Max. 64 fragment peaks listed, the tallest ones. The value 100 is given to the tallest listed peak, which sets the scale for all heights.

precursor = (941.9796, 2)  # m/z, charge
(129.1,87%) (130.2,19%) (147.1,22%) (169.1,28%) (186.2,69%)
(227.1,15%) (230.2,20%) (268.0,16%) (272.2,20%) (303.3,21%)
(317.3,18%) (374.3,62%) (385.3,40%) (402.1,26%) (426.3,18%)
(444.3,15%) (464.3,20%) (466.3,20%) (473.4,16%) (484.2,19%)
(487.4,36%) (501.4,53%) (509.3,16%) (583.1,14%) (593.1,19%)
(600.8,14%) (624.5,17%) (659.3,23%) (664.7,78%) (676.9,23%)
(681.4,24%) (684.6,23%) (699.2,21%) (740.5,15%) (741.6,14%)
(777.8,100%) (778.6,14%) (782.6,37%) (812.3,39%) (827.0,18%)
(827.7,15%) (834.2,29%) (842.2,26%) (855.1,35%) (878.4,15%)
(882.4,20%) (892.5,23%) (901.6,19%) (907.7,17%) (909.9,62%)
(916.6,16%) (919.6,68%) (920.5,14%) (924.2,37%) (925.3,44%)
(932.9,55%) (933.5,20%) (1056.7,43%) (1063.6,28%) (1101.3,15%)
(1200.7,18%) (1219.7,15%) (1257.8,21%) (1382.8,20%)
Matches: {"TDK[+57.0215]VYYHHTGHIGGIK": "favoured", "[+57.0215]-TDKVYYHHTGHIGGIK": "outside chance"}
Observed mass: 1881.945 Da
Identified fragments, taking the likeliest candidate:
| m/z | ion |
|---|---|
| 129.1 | y1-H2O |
| 147.1 | y1 |
| 317.3 | y3 |
| 374.3 | y4 or a3 |
| 385.3 | b3-NH3 |
| 402.1 | b3 |
| 473.4 | a4 |
| 484.2 | b4-NH3 |
| 487.4 | y5 |
| 501.4 | b4 |
| 624.5 | y6 |
| 681.4 | y7 |
| 782.6 | y8 |
| 827.7 | b6 |
| 834.2 | y14^2 |
| 901.6 | y9-H2O |
| 919.6 | y9 |
| 920.5 | y9 isotope |
| 932.9 | p-H2O^2 |
| 1056.7 | y10 |
| 1219.7 | y11 |
| 1382.8 | y12 |

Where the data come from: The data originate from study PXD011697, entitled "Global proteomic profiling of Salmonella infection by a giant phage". Taxonomy: Salmonella phage SPN3US. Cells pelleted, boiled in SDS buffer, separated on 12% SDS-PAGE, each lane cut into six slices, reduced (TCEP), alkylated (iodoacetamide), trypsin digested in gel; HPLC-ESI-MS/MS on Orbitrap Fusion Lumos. The sample: material: cells; medium: M9CA medium with glucose. The protease here was trypsin. Source instrument: Orbitrap Fusion Lumos. Expect fragment mass errors of up to 0.5 m/z.